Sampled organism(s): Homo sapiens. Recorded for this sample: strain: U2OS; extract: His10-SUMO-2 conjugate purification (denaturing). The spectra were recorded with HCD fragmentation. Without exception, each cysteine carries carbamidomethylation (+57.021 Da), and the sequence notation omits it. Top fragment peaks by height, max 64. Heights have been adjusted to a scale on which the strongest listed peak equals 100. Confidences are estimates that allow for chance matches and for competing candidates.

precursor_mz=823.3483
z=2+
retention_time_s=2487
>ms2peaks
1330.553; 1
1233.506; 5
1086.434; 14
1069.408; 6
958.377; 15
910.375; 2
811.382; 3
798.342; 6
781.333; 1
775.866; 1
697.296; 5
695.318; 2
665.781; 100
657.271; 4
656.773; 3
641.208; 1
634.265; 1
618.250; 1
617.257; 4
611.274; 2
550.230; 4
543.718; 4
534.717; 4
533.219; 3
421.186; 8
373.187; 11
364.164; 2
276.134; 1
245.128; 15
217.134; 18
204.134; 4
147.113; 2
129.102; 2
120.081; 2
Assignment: GEKPFQCTFEGCGK at M+1 (confidence 90%)
Modifications: only the fixed ones | Chemical formula: C70H105N19O23S2 | Matched intensity: 95%
Annotated peaks: 665.781 = y11++ | 217.134 = PF-CO internal | 958.377 = y8 | 245.128 = PF internal | 1086.434 = y9 | 373.187 = PFQ internal | 421.186 = y4 | 798.342 = y7 | 1069.408 = y9-NH3 | 1233.506 = y10 | 697.296 = y6 | 657.271 = y11-NH3++ | 550.230 = y5 | 534.717 = y9-H2O++ | 617.257 = y10++ | 204.134 = y2 | 543.718 = y9++ | 656.773 = y11-H2O++ | 533.219 = PFQC internal | 364.164 = y3 | 129.102 = y1-H2O | 147.113 = y1 | 120.081 = Imm-F | 276.134 = FQ internal | 1330.553 = y11 | 781.333 = PFQCTF internal | 634.265 = PFQCT internal